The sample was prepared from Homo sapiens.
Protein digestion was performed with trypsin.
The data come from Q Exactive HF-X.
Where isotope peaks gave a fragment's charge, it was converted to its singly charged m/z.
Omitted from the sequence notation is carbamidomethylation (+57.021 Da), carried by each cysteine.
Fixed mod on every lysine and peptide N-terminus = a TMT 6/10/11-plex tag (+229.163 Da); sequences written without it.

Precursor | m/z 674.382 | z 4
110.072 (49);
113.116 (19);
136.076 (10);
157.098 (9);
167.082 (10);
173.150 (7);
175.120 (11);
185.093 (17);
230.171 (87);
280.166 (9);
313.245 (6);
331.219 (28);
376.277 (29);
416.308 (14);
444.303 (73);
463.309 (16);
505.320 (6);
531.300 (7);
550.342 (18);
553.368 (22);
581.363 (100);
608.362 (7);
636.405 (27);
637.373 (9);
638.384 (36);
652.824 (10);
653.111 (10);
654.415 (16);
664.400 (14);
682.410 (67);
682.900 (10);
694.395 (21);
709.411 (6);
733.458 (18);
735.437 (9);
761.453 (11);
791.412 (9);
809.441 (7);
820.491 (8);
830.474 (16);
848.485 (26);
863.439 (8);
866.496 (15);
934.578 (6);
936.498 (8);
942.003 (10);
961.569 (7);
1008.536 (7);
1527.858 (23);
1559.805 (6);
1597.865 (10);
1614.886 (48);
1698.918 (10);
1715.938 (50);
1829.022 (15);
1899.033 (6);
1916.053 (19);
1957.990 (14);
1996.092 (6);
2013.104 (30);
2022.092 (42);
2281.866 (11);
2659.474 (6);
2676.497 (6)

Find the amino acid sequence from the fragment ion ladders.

The neutral mass calculated from the precursor m/z 674.382 and charge 4+ is 2693.499 Da.

y series (read from the C-terminus; start 19.018, water plus a proton):
y1 376.277: +357.259 = K(+229.16)
y2 463.309: +87.032 = S
y3 550.342: +87.033 = S
y4 637.373: +87.031 = S
y5 694.395: +57.022 = G
y7 936.498: +242.103 = a gap that could be N + Q
y? 1527.858: +591.360 = an unresolved gap
y? 1614.886: +87.028 = S
y? 1715.938: +101.052 = T
y? 1829.022: +113.084 = L/I
y? 1916.053: +87.031 = S
y? 2013.104: +97.051 = P
From: last y ion; to: whole peptide (MH+); difference: 681.40 = an unresolved gap

b series, read from the N-terminus, starting from a proton (1.007):
b1 331.219: +330.212 = T with the terminal +229.16
b2 444.303: +113.084 = L/I
b3 581.363: +137.060 = H
b4 682.410: +101.047 = T
b6 866.496: +184.086 = a gap that could be P + S

Combined: TLHTPSLTS(591.360 Da)(242.103 Da)GSSSK. These steps give only the mass of each gap. Any L could be I.

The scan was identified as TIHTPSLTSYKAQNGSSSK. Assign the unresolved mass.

591.360: YK[+229.1629]A, 591.358 by calculation
242.103: QN, 242.102 by calculation
Whole peptide: calculated 2693.496 Da, measured 2693.499.

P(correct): 99%
Fragment matches:
- imm H, 110.07
- imm Y, 136.08
- int PS-CO, 157.10
- int PS-H2O, 167.08
- int PS, 185.09
- cleaved tag, 230.17
- b1, 331.22
- y1, 376.28
- a2, 416.31
- b2, 444.30
- y2, 463.31
- y3, 550.34
- a3, 553.37
- b3, 581.36
- int SYK, 608.36
- y4, 637.37
- a4, 654.42
- b4-H2O, 664.40
- b4, 682.41
- y9 2+, 682.90
- y5, 694.40
- int TSYK, 709.41
- b5-H2O, 761.45
- y6-NH3, 791.41
- b6-H2O, 848.49
- b6, 866.50
- y7, 936.50
- b7-H2O, 961.57
- y10, 1527.86
- y11-NH3, 1597.87
- y11, 1614.89
- y12-NH3, 1698.92
- y12, 1715.94
- y13, 1829.02
- y14-NH3, 1899.03
- y14, 1916.05
- y15-NH3, 1996.09
- y15, 2013.10